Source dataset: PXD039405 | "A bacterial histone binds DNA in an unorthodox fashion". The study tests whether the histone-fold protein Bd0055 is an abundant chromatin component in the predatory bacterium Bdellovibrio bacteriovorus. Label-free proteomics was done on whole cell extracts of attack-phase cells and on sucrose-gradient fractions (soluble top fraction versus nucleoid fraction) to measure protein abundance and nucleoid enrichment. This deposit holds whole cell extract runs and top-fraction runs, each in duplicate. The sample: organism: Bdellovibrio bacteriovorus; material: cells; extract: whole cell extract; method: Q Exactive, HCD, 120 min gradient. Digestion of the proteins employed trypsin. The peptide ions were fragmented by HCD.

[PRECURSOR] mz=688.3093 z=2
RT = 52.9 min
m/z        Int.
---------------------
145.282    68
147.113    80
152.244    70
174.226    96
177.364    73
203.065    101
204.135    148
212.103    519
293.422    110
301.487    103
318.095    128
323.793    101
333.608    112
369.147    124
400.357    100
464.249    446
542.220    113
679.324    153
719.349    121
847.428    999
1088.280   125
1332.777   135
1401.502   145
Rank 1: SDDPNPANTPYGK
Chance of being right: 99%
Modified residues: none
Elemental formula: C58H86N16O23
Calculated monoisotopic mass: 1374.6052 Da
Stretches of unproven order: S1-D2, P4-N5, P6-T9, P10-Y11
Fragment assignments: 847.43 y8, 212.10 internal PN, 464.25 y4, 204.14 y2, 318.10 b3, 203.07 b2, 147.11 y1